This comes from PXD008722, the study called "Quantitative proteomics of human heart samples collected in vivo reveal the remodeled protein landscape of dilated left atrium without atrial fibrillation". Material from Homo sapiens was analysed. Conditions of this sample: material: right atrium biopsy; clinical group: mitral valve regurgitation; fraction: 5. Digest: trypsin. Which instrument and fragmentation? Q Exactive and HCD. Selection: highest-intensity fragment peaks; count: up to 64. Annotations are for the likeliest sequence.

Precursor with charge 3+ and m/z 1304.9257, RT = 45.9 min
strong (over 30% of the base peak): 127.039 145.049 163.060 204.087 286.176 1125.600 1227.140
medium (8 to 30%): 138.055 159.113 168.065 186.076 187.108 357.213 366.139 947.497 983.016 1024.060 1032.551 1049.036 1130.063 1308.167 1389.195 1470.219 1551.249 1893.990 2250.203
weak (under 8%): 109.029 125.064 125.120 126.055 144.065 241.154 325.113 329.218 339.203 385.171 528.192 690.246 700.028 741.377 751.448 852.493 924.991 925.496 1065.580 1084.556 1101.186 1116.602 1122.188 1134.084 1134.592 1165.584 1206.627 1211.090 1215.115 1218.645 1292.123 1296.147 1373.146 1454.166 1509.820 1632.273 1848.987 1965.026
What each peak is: 751.448 -> y6; 852.493 -> y7; 187.108 -> b2; 286.176 -> b3; 357.213 -> b4; 741.377 -> b8; 339.203 -> b4-H2O; 159.113 -> a2; 329.218 -> a4; 138.055 -> oxonium HexNAc fragment; 144.065 -> oxonium HexNAc fragment; 168.065 -> oxonium HexNAc-2H2O; 186.076 -> oxonium HexNAc-H2O; 204.087 -> oxonium HexNAc; 366.139 -> oxonium HexHexNAc; 528.192 -> oxonium Hex2HexNAc; 1024.060 -> Y0²⁺; 1125.600 -> Y1²⁺; 1227.140 -> Y2²⁺; 1308.167 -> Y3²⁺; 1389.195 -> Y4²⁺; 1470.219 -> Y5²⁺; 2250.203 -> Y1; 385.171 -> int(PATD)
Proposed sequence: SVVAPATDGGLN(HexNAc2Hex9)LTSTFLRK picked at isotope +1 [good, 90%]
Modifications: an N-glycan of composition HexNAc2Hex9 on N12
Formula: C160H267N27O84
Monoisotopic mass: 3910.7451 Da
Share of listed intensity explained: 54%
Bond coverage: 6 of 19
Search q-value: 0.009
Residues whose order the peaks leave open: S1-V2, P5-D8, G9-L13, S15-K20